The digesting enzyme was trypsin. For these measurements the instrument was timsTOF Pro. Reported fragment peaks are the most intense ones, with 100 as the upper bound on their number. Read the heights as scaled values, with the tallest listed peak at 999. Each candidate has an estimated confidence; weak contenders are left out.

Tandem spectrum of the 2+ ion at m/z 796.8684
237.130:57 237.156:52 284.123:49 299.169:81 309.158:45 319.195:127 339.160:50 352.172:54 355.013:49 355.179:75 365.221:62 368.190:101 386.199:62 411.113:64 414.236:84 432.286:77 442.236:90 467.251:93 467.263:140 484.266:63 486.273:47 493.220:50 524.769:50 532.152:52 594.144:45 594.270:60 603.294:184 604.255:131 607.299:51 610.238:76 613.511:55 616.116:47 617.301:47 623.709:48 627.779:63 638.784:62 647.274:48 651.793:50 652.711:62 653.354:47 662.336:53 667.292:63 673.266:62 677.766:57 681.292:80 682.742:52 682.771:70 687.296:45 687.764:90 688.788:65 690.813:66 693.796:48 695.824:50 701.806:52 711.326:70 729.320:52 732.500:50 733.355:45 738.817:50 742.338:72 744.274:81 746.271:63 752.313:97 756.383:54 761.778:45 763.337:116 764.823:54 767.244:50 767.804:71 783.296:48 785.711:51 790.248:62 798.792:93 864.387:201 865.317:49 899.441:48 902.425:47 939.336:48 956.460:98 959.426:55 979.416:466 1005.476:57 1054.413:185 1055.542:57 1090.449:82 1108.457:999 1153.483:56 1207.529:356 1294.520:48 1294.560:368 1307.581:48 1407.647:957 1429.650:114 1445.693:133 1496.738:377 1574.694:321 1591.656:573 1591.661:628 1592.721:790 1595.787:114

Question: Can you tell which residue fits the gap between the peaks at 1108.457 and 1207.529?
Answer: The step is 99.072; valine (V) has residue mass 99.068 and matches it.

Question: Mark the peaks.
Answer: 319.195 is y3+; 432.286 is y4+; 662.336 is y6+; 864.387 is y8+; 979.416 is y9+; 1108.457 is y10+; 1207.529 is y11+; 1294.560 is y12+; 1407.647 is y13+; 299.169 is b3+; 386.199 is b4+; 1090.449 is y10-H2O+; 638.784 is y12-H2O++; 368.190 is b4-H2O+; 467.263 is b5-H2O+; 711.326 is b7-H2O+; 1592.721 is p+

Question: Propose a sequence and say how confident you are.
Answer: GQISVEDDSDDITAK
Reliability: 99%

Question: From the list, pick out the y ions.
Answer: y3, y4, y6, y8, y9, y10, y11, y12 and y13.

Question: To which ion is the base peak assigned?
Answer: m/z 1108.457 is identified as y10+, representing the last 10 residues (EDDSDDITAK), charge 1+.

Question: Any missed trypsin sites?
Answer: Count: 0.

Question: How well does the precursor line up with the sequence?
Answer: The computed m/z is 796.8679; the error is therefore +0.6 ppm.